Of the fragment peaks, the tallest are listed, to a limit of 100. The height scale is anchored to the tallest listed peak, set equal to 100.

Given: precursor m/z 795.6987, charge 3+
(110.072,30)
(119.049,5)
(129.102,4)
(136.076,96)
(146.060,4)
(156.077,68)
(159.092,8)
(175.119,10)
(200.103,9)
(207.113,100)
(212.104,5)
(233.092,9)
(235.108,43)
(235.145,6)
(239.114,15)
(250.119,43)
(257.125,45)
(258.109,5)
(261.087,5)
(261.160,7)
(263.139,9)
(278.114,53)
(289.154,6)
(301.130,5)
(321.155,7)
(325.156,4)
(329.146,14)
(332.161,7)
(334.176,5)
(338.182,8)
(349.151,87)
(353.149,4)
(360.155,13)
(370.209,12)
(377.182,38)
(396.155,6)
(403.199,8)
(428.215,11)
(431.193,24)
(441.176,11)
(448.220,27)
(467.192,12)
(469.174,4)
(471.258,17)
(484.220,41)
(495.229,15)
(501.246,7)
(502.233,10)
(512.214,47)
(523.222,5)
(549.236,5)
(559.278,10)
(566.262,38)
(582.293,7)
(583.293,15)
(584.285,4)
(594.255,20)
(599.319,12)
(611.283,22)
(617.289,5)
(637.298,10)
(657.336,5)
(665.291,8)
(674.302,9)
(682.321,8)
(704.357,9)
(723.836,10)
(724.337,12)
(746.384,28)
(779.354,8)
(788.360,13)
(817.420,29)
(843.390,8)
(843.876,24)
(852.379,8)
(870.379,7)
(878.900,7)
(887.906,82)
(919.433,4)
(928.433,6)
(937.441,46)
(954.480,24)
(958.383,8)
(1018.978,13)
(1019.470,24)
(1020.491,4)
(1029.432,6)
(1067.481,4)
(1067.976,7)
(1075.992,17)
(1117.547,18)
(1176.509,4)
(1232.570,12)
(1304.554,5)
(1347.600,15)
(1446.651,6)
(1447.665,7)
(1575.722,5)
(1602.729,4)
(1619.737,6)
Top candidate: AYNYVAQEVDDYHAFQTLTH (prob. 0.99)
Formula: C108H149N27O35
Calculated monoisotopic mass: 2384.0709 Da
Explained intensity: 80%
Bonds covered: 18 of 19
Protein: UDP-glucose:glycoprotein glucosyltransferase 1 (UGGT1, Q9NYU2)
Organism: Homo sapiens
Order not shown by the fragments: A1-Y2
Annotated peaks:
156.077,y1
257.125,y2
370.209,y3
471.258,y4
599.319,y5
746.384,y6
817.420,y7
954.480,y8
1117.547,y9
559.278,y9++
1232.570,y10
1347.600,y11
674.302,y11++
723.836,y12++
1575.722,y13
788.360,y13++
887.906,y15++
937.441,y16++
1018.978,y17++
1075.992,y18++
235.108,b2
349.151,b3
512.214,b4
611.283,b5
682.321,b6
239.114,y2-H2O
582.293,y5-NH3
779.354,y13-H2O++
843.390,y14-H2O++
843.876,y14-NH3++
878.900,y15-H2O++
928.433,y16-H2O++
1067.481,y18-NH3++
594.255,b5-NH3
665.291,b6-NH3
207.113,a2
321.155,a3
484.220,a4
583.293,a5
200.103,internal-AQ
235.145,internal-YV-CO
250.119,internal-YN-CO
258.109,internal-QE
263.139,internal-YV
278.114,internal-YN
301.130,internal-YH
329.146,internal-AQE
334.176,internal-YVA
377.182,internal-NYV
428.215,internal-VAQE
441.176,internal-YNY
448.220,internal-NYVA
110.072,imm(H)
136.076,imm(Y)
724.337,y12++ isotope
1019.470,y17++ isotope
1067.976,y18-NH3++ isotope

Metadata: The sample was sourced from Homo sapiens. How were the ions fragmented? By HCD.